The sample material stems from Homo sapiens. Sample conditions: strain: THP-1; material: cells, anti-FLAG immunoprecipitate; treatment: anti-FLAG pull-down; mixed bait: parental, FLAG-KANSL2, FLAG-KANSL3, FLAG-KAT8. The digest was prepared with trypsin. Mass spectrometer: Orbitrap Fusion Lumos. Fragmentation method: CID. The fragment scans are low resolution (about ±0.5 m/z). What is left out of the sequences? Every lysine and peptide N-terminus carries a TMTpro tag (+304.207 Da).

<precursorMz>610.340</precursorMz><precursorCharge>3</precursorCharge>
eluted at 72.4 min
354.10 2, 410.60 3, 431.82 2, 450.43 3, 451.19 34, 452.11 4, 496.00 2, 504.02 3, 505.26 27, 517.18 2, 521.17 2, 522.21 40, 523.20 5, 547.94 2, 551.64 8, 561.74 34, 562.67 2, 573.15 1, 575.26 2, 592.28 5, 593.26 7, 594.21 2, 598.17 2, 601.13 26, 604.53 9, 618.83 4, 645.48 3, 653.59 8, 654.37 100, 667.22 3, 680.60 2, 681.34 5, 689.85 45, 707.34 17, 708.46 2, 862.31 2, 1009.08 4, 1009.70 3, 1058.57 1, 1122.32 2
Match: EGNEQFINAAK
ID confidence: confident
Calculated monoisotopic mass: 1827.9976 Da
Matched intensity: 78%
Bond coverage: 6 of 10
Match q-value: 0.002
Annotated peaks:
y1: 451.19
y2: 522.21
y3: 593.26
y4: 707.34
y5²⁺: 410.60
b5: 862.31
b7²⁺: 561.74
b8²⁺: 618.83
b9²⁺: 654.37
b10²⁺: 689.85
b6²⁺ or y2-NH3: 505.26
prec-H2O³⁺: 604.53
y1 13C: 452.11
y2 13C: 523.20
y3 13C: 594.21
y4 13C: 708.46